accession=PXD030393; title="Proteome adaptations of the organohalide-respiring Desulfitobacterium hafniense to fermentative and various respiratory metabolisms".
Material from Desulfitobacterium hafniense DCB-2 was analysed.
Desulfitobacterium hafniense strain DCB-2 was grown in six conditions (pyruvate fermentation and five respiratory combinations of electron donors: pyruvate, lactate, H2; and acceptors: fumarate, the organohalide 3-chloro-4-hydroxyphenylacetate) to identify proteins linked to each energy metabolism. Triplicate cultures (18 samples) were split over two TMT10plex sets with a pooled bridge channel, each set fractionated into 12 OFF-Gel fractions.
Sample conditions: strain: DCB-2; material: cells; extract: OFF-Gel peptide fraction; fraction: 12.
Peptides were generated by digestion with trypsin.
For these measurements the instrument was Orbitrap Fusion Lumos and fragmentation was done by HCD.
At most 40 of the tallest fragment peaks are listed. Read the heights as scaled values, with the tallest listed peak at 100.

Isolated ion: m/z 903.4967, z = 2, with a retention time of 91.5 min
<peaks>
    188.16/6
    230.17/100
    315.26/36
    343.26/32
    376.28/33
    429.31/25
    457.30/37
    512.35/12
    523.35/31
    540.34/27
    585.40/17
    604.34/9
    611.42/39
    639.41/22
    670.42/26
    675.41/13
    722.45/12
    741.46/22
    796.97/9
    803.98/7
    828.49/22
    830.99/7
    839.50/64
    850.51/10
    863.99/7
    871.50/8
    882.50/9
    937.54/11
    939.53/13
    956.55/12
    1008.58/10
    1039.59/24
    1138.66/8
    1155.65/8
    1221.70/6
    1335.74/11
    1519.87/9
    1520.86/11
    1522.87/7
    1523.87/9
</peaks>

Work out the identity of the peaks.
| m/z | ion |
|---|---|
| 376.28 | y1 |
| 523.35 | y2 |
| 670.42 | y3 |
| 741.46 | y4 |
| 828.49 | y5 |
| 956.55 | y6 |
| 343.26 | b1 |
| 457.30 | b2 |
| 604.34 | b3 |
| 939.53 | y6-NH3 |
| 1039.59 | y7-CH4SO |
| 1138.66 | y8-CH4SO |
| 540.34 | b3-CH4SO |
| 639.41 | b4-CH4SO |
| 315.26 | a1 |
| 429.31 | a2 |
| 871.50 | precursor-CH4SO^2 |
| 230.17 | intact tag |

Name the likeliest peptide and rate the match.
* (tmt)-INM(ox)VM(ox)QSAFFK(tmt) (prob. 99%)

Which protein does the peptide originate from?
Pyruvate:ferredoxin oxidoreductase (Dhaf_0054, B8FY18), residues 556 to 566 (shared; other genes: 1).

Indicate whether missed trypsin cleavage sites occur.
Zero.